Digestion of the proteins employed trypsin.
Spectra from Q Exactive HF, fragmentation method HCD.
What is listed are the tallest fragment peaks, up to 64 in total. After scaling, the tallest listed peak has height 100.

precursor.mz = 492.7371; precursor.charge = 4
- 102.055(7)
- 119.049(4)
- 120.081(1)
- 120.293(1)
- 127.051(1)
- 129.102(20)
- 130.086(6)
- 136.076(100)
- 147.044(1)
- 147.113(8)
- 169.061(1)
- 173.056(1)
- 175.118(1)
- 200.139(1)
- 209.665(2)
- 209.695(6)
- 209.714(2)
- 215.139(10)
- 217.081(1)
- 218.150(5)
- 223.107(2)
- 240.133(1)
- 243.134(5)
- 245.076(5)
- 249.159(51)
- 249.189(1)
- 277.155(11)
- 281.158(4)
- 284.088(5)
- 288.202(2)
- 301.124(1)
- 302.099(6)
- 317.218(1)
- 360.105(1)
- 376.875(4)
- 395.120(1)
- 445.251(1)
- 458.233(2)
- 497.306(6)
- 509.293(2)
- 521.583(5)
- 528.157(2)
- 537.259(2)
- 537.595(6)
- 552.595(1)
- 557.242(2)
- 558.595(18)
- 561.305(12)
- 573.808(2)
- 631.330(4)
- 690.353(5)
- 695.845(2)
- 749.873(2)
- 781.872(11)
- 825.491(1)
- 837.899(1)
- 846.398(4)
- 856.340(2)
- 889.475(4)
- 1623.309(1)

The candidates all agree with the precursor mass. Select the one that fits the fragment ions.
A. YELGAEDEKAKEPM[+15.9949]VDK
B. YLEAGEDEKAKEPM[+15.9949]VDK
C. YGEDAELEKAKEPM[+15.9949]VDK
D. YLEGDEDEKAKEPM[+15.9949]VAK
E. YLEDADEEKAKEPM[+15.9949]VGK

Answer: D (YLEGDEDEKAKEPM[+15.9949]VAK). Matching the b and y ions to the spectrum gives 3 for A, 5 for B, 1 for C, 16 for D and 6 for E.

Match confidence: very high
Fragment ions:
136.08 → Y immonium
249.16 → a2
129.10 → y1-18
561.31 → y5
781.87 → y14(2+)
277.16 → b2
215.14 → int LE-28
147.11 → y1
102.06 → E immonium
497.31 → y5-64
302.10 → int EGD
130.09 → y1-17
218.15 → y2
245.08 → int DE
243.13 → int LE
521.58 → y14(3+)
284.09 → int EGD-18
690.35 → y6
631.33 → y11(2+)
281.16 → y5(2+)
846.40 → y15(2+)
889.48 → y8
509.29 → y9(2+)
749.87 → y14-64(2+)
695.85 → y12(2+)
573.81 → y10(2+)
200.14 → y2-18
217.08 → int DE-28
317.22 → y3
173.06 → int GD
360.11 → int DED
445.25 → y8(2+)